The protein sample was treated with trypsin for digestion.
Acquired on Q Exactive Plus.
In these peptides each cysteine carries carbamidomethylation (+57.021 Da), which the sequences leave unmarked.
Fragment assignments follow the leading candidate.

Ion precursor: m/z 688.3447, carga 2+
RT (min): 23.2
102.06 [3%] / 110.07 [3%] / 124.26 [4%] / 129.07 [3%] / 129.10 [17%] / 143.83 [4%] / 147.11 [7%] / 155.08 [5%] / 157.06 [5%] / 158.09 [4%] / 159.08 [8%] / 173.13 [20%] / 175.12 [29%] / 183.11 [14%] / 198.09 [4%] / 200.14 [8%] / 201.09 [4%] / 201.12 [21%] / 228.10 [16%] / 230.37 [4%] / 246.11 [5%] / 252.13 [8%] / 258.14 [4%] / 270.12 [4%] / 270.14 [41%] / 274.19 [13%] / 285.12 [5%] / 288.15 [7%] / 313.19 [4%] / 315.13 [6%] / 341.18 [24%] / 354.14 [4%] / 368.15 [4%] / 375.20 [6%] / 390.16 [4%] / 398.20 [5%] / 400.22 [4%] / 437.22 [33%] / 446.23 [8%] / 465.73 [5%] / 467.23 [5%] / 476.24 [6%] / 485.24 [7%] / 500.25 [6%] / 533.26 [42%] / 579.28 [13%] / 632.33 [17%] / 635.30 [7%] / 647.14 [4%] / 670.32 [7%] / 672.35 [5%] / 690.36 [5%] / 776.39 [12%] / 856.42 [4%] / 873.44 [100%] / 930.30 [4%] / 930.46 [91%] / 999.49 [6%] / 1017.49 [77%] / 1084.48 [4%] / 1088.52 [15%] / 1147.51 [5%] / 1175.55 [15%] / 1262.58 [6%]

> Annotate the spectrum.
175.12	y1
375.20	y3
533.26	y5
632.33	y6
776.39	y8
873.44	y9
437.22	y9++
465.73	y10++
1017.49	y11
1088.52	y12
1175.55	y13
1262.58	y14
201.12	b2
288.15	b3
930.46	b11
158.09	y1-NH3
856.42	y9-NH3
999.49	y11-H2O
500.25	y11-H2O++
579.28	y13-H2O++
183.11	b2-H2O
270.14	b3-H2O
341.18	b4-H2O
485.24	b6-H2O
173.13	a2
155.08	internal GP
159.08	internal SA
201.09	internal AE
228.10	internal SSA-H2O
246.11	internal SSA
258.14	internal VSA

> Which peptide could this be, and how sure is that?
#1 LSSASGPSGVSAAER [0.99]